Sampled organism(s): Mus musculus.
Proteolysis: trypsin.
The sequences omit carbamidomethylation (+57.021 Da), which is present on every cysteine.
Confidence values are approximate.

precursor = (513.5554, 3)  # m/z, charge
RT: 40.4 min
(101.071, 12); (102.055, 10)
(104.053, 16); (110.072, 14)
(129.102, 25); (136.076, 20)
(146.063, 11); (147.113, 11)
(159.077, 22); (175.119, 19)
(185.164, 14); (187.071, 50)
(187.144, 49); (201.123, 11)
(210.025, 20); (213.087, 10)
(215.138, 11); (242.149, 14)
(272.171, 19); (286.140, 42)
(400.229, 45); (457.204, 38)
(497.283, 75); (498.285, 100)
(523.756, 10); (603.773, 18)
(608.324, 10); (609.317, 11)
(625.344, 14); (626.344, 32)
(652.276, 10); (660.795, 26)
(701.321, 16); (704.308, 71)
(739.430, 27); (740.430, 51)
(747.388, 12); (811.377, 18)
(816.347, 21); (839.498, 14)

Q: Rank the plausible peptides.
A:
  MSNCCEEISRPR (high, 99%)

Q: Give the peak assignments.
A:
* 498.285 = y4-NH3
* 704.308 = y11++
* 739.430 = y6-H2O
* 660.795 = y10++
* 175.119 = y1
* 272.171 = y2
* 603.773 = y9++
* 104.053 = Imm-M
* 102.055 = Imm-E
* 652.276 = y10-NH3++
* 523.756 = y8++
Likely also present: GEVLQPQPR, 2+, precursor 512.28. Ions: b2 187.071, b3 286.140, y3 400.229, y4 497.283, y5 625.344